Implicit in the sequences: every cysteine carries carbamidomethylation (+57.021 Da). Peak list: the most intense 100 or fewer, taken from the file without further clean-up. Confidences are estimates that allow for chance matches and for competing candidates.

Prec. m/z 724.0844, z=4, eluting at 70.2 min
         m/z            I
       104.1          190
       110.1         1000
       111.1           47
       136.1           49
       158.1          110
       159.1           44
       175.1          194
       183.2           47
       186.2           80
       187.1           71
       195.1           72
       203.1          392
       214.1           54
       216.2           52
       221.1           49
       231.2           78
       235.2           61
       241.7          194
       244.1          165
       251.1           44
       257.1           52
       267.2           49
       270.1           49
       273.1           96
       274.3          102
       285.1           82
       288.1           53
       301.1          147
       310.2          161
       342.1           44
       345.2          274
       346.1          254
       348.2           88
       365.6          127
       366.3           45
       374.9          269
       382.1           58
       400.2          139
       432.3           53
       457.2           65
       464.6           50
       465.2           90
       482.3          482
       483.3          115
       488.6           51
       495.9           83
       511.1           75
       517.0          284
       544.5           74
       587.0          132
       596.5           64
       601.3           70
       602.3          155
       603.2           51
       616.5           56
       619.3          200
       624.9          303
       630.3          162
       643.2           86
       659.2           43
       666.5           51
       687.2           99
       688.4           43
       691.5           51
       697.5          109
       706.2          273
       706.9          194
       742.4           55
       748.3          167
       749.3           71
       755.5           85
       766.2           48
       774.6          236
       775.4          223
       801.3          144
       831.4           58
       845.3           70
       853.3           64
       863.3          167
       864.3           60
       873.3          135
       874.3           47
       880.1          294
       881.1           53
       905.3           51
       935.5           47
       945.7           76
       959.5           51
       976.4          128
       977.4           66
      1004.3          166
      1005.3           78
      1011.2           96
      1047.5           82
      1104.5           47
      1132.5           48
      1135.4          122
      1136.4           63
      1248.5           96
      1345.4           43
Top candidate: MVDFHGWMMPLHYGSQLDEHHAVR (confident)
PTMs: none | Precursor error: +1.3 ppm | Share of listed intensity explained: 64% | Backbone bonds with an ion: 18 of 23 | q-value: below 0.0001 | Neutral mass: 2892.308 Da | Order not shown by the fragments: M1-V2, D3-F4, G14-L17
Fragment matches:
- 175.1: y1
- 274.3: y2
- 345.2: y3
- 482.3: y4
- 241.7: y4++
- 619.3: y5
- 310.2: y5++
- 748.3: y6
- 374.9: y6++
- 863.3: y7
- 432.3: y7++
- 1248.5: y11
- 624.9: y11++
- 706.2: y12++
- 517.0: y13+++
- 831.4: y14++
- 880.1: y15++
- 587.0: y15+++
- 1011.2: y17++
- 1132.5: y19++
- 755.5: y19+++
- 801.3: y20+++
- 231.2: b2
- 630.3: b5
- 687.2: b6
- 873.3: b7
- 1004.3: b8
- 1135.4: b9
- 1345.4: b11
- 158.1: y1-NH3
- 257.1: y2-NH3
- 601.3: y5-H2O
- 697.5: y12-H2O++
- 203.1: a2
- 659.2: a6
- 465.2: y4-NH3 or a4
- 976.4: y8 or a8
- 104.1: imm M
- 110.1: imm H
- 136.1: imm Y
- 483.3: y4 13C
- 749.3: y6 13C
- 864.3: y7 13C
- 874.3: b7 13C
- 1005.3: b8 13C
- 1136.4: b9 13C

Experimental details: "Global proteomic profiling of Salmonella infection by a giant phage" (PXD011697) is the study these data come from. In terms of species, the sample is from Salmonella phage SPN3US. Experimental condition: material: cells; medium: M9CA medium with glucose. For digestion, trypsin was used. Measured on Orbitrap Fusion Lumos. Expect fragment mass errors of up to 0.5 m/z.